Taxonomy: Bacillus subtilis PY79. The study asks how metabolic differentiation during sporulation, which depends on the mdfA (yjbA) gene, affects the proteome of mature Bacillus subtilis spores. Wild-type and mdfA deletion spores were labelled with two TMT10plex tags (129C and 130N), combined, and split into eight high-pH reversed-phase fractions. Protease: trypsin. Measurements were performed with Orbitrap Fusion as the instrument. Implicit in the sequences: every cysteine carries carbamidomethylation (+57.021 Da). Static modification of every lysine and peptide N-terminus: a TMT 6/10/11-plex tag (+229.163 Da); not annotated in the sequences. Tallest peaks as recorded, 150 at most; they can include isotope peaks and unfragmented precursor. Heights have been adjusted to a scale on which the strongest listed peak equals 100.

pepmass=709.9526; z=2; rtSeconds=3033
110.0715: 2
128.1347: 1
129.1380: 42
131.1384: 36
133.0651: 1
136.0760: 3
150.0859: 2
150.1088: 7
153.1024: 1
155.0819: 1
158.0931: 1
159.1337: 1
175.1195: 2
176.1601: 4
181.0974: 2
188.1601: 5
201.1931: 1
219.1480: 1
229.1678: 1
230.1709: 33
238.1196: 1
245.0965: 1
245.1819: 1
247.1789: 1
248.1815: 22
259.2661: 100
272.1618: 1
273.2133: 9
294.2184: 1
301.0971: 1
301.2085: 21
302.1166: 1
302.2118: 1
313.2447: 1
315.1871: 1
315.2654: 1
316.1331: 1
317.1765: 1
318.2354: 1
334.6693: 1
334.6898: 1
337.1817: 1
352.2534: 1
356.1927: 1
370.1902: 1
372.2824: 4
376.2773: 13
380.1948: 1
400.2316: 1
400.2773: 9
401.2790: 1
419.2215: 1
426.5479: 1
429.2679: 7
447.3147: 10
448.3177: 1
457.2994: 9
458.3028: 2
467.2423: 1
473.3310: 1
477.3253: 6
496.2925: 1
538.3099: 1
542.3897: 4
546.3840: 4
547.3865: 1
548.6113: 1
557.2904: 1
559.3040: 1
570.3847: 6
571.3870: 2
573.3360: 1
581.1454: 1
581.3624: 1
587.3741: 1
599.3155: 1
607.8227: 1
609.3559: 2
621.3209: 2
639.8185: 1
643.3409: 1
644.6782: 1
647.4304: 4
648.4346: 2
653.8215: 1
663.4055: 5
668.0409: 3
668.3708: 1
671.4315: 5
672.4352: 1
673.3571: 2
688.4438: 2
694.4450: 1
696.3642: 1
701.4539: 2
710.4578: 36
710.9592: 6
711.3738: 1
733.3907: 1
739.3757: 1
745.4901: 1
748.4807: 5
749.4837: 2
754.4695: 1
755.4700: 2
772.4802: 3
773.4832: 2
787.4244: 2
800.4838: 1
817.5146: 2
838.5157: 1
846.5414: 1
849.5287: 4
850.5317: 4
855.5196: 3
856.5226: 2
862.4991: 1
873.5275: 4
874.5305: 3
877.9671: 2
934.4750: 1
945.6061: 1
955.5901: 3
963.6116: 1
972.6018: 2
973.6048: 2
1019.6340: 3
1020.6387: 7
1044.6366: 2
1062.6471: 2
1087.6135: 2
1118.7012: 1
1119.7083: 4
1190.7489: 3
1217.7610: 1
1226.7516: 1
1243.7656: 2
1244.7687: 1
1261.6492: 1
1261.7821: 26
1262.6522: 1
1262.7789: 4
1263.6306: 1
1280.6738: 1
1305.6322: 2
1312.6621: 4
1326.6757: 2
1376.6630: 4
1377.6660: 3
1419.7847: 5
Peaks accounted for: 376.2773 (y1), 447.3147 (y2), 546.3840 (y3), 647.4304 (y4), 748.4807 (y5), 849.5287 (y6), 1019.6340 (y8), 1118.7012 (y9), 301.2085 (b1), 400.2773 (b2), 457.2994 (b3), 570.3847 (b4), 671.4315 (b5), 772.4802 (b6), 873.5275 (b7), 972.6018 (b8), 754.4695 (b6-H2O), 855.5196 (b7-H2O), 273.2133 (a1), 372.2824 (a2), 542.3897 (a4), 272.1618 (int. GLT), 230.1709 (tag ion), 128.1347 (reporter), 129.1380 (reporter), 131.1384 (reporter), 302.2118 (b1 isotope), 401.2790 (b2 isotope), 448.3177 (y2 isotope), 458.3028 (b3 isotope), 547.3865 (y3 isotope), 571.3870 (b4 isotope), 648.4346 (y4 isotope), 672.4352 (b5 isotope), 749.4837 (y5 isotope), 773.4832 (b6 isotope), 850.5317 (y6 isotope), 856.5226 (b7-H2O isotope), 874.5305 (b7 isotope), 973.6048 (b8 isotope)
Peptide call: AVGLTTTVAK
Conf.: 0.99
Monoisotopic mass: 1417.8910 Da; Precursor mass error: -0.3 ppm; Bonds covered: 9 of 9; Measured neutral mass: 1417.891 Da